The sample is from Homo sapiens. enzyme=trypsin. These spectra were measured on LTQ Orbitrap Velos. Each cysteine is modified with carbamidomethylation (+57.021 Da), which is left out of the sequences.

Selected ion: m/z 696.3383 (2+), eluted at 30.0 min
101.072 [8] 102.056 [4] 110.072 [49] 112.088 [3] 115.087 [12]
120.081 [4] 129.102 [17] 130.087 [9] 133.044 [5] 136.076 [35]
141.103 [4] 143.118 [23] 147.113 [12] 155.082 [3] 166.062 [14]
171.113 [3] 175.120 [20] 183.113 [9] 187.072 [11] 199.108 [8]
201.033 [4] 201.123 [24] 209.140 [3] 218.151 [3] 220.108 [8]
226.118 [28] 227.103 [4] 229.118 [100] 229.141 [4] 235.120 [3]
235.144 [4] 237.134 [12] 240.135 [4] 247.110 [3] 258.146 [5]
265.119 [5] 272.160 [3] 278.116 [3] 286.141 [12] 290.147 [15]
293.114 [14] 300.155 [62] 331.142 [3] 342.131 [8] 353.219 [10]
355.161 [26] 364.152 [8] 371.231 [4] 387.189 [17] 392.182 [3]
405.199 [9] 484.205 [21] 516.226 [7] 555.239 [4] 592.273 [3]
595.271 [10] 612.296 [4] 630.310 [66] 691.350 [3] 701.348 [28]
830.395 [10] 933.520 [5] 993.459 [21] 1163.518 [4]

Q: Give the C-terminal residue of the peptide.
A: It is lysine (K).

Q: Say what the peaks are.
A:
b2 229.118
y5 630.310
b3 300.155
imm. Y 136.076
y6 701.348
int PQ 226.118
int PQE 355.161
a2 201.123
int AV-CO 143.118
y8 993.459
int PQEE 484.205
y3-H2O 387.189
y1-H2O 129.102
int YE 293.114
y1 147.113
int DAV 286.141
int DA 187.072
y7 830.395
y3 405.199
y1-NH3 130.087
imm. Q 101.072
int YEA 364.152
y4-NH3 516.226
int YE-CO 265.119
y2-H2O 258.146
imm. E 102.056
y5-H2O 612.296
a3 272.160
int AV 171.113
int VYE 392.182

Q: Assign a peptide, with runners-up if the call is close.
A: IDAVYEAPQEEK (prob. 99%)